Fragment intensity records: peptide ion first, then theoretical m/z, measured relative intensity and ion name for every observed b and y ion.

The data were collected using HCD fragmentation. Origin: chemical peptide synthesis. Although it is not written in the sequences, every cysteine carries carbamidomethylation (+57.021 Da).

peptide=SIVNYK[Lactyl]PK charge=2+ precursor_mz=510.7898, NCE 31
(201.123; 999) b2+
(820.456; 454) y6+
(721.388; 330) y5+
(444.282; 271) y3+
(244.166; 263) y2+
(147.113; 247) y1+
(607.345; 140) y4+
(577.298; 112) b5+
(300.192; 99) b3+

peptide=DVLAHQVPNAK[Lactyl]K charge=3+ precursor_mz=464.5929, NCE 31
(147.113; 999) y1+
(215.103; 687) b2+
(497.277; 552) y8++
(589.338; 531) y10++
(315.184; 343) y5++
(382.208; 320) b7++
(532.796; 241) y9++
(418.266; 223) y3+
(856.489; 213) y7+
(664.341; 207) b6+
(523.275; 180) b10++
(347.229; 165) y2+
(728.430; 116) y6+
(763.410; 93) b7+
(328.187; 83) b3+
(532.309; 55) y4+
(974.505; 21) b9+
(430.735; 18) b8++
(332.674; 13) b6++
(1064.585; 5) y9+

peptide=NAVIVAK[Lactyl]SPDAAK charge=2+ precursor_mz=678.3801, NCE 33
(285.156; 999) b3+
(958.520; 699) y9+
(1071.604; 616) y10+
(859.452; 604) y8+
(501.267; 481) y5+
(186.087; 457) b2+
(588.299; 396) y6+
(788.415; 285) y7+
(398.240; 178) b4+
(147.113; 117) y1+
(289.187; 112) y3+
(1170.673; 105) y11+
(218.150; 71) y2+
(497.308; 41) b5+
(430.230; 25) y8++
(394.711; 23) y7++
(568.345; 14) b6+
(404.214; 13) y4+
(479.764; 13) y9++

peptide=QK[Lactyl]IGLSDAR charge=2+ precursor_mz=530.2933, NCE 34
(618.321; 999) y6+
(246.156; 850) y2+
(731.405; 817) y7+
(175.119; 329) y1+
(329.182; 223) b2+
(448.215; 201) y4+
(561.299; 94) y5+
(931.521; 61) y8+
(442.266; 43) b3+
(361.183; 33) y3+
(499.287; 12) b4+

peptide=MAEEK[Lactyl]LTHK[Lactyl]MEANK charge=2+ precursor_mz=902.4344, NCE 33
(203.085; 999) b2+
(1030.499; 678) y8+
(261.156; 656) y2+
(332.193; 565) y3+
(332.127; 562) b3+
(147.113; 545) y1+
(1143.583; 420) y9+
(792.392; 396) y6+
(592.276; 331) y5+
(461.235; 307) y4+
(461.170; 272) b4+
(1212.593; 269) b9+
(929.451; 233) y7+
(736.874; 151) y11++
(774.370; 132) b6+
(1343.633; 129) b10+

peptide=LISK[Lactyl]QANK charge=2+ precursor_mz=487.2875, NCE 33
(747.400; 999) y6+
(227.175; 175) b2+
(660.367; 163) y5+
(860.484; 145) y7+
(460.251; 73) y4+
(261.156; 59) y2+
(314.207; 55) b3+
(147.113; 51) y1+

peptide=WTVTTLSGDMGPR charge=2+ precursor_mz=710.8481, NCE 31
(719.314; 999) y7+
(1034.494; 857) y10+
(933.446; 831) y9+
(175.119; 660) y1+
(1133.562; 545) y11+
(460.234; 504) y4+
(288.134; 470) b2+
(832.398; 406) y8+
(632.282; 335) y6+
(1234.610; 216) y12+
(272.172; 133) y2+
(575.261; 123) y5+
(329.193; 120) y3+
(488.250; 80) b4+
(702.382; 79) b6+
(589.298; 23) b5+
(467.227; 17) y9++
(961.463; 15) b9+

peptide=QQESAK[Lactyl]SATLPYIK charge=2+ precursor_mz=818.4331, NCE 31
(520.313; 999) y4+
(892.514; 549) y8+
(147.113; 521) y1+
(260.197; 328) y2+
(1092.630; 236) y9+
(257.124; 199) b2+
(805.482; 175) y7+
(633.397; 119) y5+
(734.445; 114) y6+
(386.167; 107) b3+
(1250.699; 99) y11+
(1379.742; 86) y12+
(1163.667; 74) y10+
(546.819; 70) y9++
(582.337; 69) y10++
(423.260; 60) y3+
(473.199; 30) b4+
(831.384; 26) b7+
(902.421; 23) b8+
(1116.553; 22) b10+
(502.238; 12) b9++

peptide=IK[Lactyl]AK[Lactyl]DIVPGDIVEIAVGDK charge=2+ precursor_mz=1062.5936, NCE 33
(1212.647; 999) y12+
(314.207; 378) b2+
(385.245; 251) b3+
(700.388; 206) b5+
(1311.715; 202) y13+
(472.277; 171) y9++
(489.267; 170) y5+
(147.113; 127) y1+
(1539.826; 112) y15+
(602.351; 94) y6+
(731.393; 82) y7+
(319.161; 81) y3+
(813.472; 72) b6+
(585.361; 65) b4+
(912.540; 65) b7+
(1424.800; 64) y14+
(830.462; 61) y8+
(943.546; 52) y9+
(1739.943; 52) y16+
(1810.980; 38) y17+
(1115.594; 38) y11+
(418.230; 31) y4+

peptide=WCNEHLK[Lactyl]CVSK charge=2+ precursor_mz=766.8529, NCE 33
(234.145; 999) y2+
(147.113; 366) y1+
(333.213; 183) y3+
(520.735; 43) b7++

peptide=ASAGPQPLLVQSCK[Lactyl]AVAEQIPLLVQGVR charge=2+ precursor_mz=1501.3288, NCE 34
(881.557; 999) y8+
(1322.779; 300) y12+
(1251.742; 193) y11+
(1492.885; 171) y14+
(459.267; 169) y4+
(558.336; 156) y5+
(1421.848; 121) y13+
(1122.699; 115) y10+
(331.209; 101) y3+
(175.119; 100) y1+
(994.641; 96) y9+
(671.420; 79) y6+
(934.536; 76) b10+
(722.383; 73) b8+
(512.246; 73) b6+
(835.467; 72) b9+
(1693.001; 47) y15+
(287.135; 35) b4+

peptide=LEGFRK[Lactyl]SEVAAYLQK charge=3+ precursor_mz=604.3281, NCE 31
(604.830; 999) y10++
(693.393; 835) y6+
(921.504; 606) y8+
(1008.536; 599) y9+
(792.461; 427) y7+
(147.113; 355) y1+
(388.255; 296) y3+
(622.356; 242) y5+
(551.319; 232) y4+
(275.171; 164) y2+
(461.256; 43) y8++
(1019.516; 42) b8+
(347.200; 36) y6++
(302.166; 35) b5++
(300.155; 19) b3+
(784.925; 14) y13++
(768.906; 9) b13++
(510.261; 7) b8++
(595.314; 5) b10++

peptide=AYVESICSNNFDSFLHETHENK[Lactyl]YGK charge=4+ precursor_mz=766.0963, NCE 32
(235.108; 999) b2+
(1120.006; 199) y18++
(888.913; 179) y14++
(831.400; 173) y13++
(367.198; 161) y3+
(714.349; 158) y11++
(147.113; 132) y1+
(334.176; 114) b3+
(962.447; 112) y15++
(657.807; 107) y10++
(204.134; 107) y2+
(1019.469; 105) y16++
(681.357; 71) y5+
(284.160; 69) y4++
(1314.607; 69) y10+
(810.399; 69) y6+
(1048.506; 61) y8+
(1076.490; 60) y17++
(947.458; 56) y7+
(953.417; 48) b23+++
(463.219; 40) b4+
(1177.548; 39) y9+
(550.251; 35) b5+
(751.329; 31) b19+++
(567.314; 28) y4+
(524.757; 21) y8++
(663.335; 20) b6+
(1427.691; 17) y11+
(393.188; 9) y9+++